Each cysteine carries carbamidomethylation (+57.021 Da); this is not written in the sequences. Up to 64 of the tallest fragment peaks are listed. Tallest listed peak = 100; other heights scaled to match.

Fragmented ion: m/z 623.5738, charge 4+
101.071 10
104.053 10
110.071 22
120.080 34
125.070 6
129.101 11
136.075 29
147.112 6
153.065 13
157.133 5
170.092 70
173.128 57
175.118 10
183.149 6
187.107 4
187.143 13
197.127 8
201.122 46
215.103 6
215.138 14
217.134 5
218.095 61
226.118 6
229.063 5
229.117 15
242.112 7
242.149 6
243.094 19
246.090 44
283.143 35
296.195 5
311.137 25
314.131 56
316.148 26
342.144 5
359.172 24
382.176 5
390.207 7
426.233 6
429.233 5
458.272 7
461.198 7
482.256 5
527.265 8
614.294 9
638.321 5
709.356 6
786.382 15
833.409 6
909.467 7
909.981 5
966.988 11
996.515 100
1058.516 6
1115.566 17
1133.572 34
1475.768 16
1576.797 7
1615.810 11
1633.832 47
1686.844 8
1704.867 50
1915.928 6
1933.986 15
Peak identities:
996.515	y10
218.095	a2
173.128	int(TV-CO)
1704.867	y17
1633.832	y16
201.122	int(TV)
246.090	b2
1133.572	y11
316.148	int(TVD)
359.172	b3
110.071	imm H
1115.566	b22^2
1475.768	y14
229.117	y7^3
786.382	y8
215.138	int(IT)
187.143	int(IT-CO)
1615.810	y16-H2O
966.988	y19^2
101.071	imm Q
104.053	imm M
175.118	y1
614.294	y6
527.265	y5
1686.844	y17-H2O
197.127	int(IT-H2O)
390.207	y4
1576.797	y15
242.149	int(LQ)
215.103	int(VD)
429.233	int(ITVD)
342.144	b3-NH3
229.063	b2-NH3
187.107	int(VD-CO)
Candidate: NMITVDLAGTTLQHPITASHGASR (prob. 99%)
Chemical formula: C105H175N33O35S; Calculated monoisotopic mass: 2490.2649 Da; Mass error: +0.5 ppm; Share of listed intensity explained: 63%; Backbone bonds with an ion: 16 of 23; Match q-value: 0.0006

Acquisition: The sample was digested using trypsin. The spectra were recorded on Q Exactive. Charge deconvolution was applied to those fragments whose charge was readable.